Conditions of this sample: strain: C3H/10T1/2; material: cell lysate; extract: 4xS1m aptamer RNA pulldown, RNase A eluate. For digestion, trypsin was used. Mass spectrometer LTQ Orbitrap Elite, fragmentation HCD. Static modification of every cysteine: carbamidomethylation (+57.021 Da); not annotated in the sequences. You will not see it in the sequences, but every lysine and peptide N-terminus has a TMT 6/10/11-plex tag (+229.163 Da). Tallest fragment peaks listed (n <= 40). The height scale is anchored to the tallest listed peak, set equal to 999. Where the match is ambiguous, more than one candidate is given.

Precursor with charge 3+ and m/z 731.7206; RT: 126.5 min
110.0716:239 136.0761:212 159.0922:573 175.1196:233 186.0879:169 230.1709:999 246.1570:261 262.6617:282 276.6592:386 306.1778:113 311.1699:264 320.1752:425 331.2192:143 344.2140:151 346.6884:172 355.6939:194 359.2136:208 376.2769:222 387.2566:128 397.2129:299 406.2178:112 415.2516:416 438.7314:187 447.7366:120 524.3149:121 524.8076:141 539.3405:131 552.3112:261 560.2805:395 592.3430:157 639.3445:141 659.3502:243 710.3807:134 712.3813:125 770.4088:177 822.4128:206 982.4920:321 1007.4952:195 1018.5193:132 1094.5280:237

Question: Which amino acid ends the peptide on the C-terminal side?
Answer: It is lysine (K).

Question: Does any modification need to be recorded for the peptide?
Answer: Yes. The peptide carries the following: deamidation on N9.

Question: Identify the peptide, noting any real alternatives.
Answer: ETGSSKYPN[Deamidated]CAYK
Reliability: 98%

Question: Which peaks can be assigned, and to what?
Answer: Imm-Y at 136.0761, tag ion at 230.1709, a1 at 331.2192, b1 at 359.2136, y1 at 376.2769, b6++ at 524.8076, y2 at 539.3405, b9++ at 712.3813, y4 at 770.4088, y6 at 982.4920